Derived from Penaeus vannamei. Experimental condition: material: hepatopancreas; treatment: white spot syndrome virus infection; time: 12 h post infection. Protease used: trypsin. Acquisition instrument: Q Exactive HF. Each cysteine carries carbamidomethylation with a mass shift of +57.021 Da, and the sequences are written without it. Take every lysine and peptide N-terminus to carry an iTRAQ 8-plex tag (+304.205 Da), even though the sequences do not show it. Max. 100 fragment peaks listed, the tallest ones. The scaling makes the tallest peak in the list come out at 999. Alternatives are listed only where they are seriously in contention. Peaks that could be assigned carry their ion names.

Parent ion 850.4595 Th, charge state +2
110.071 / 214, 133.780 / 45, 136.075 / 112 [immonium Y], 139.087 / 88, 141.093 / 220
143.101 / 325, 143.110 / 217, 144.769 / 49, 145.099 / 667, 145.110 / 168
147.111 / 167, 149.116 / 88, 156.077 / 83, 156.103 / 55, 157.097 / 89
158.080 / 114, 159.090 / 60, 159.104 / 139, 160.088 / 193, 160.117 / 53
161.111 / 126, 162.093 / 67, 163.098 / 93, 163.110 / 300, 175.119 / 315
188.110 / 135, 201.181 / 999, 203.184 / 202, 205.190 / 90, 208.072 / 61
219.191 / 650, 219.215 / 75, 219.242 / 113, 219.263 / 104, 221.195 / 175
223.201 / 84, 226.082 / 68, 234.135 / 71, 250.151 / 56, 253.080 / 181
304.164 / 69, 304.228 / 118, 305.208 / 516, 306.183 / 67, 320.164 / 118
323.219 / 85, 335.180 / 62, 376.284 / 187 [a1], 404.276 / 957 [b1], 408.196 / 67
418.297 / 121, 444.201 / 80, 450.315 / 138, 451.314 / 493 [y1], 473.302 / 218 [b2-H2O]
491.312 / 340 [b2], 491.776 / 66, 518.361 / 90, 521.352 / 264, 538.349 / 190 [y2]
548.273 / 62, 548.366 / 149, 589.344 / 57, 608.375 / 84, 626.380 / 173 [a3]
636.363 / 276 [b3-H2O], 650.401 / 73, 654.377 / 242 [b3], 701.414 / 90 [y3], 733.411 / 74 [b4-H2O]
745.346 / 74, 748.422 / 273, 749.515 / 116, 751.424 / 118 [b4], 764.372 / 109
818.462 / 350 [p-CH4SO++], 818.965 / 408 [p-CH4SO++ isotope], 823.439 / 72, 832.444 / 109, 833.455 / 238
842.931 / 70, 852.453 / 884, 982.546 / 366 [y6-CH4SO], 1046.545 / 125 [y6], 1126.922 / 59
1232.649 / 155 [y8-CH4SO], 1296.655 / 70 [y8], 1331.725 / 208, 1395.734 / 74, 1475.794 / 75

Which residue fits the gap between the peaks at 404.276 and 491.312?
Taking the difference yields 87.036, in agreement with serine (S), residue mass 87.032.

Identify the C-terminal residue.
The residue is lysine (K).

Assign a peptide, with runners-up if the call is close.
VSYPTM[+15.9949]YSK (near certain)

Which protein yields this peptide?
Glutathione S-transferase 3, mitochondrial (C7M84_002337, A0A3R7QUP5), residues 40 to 48.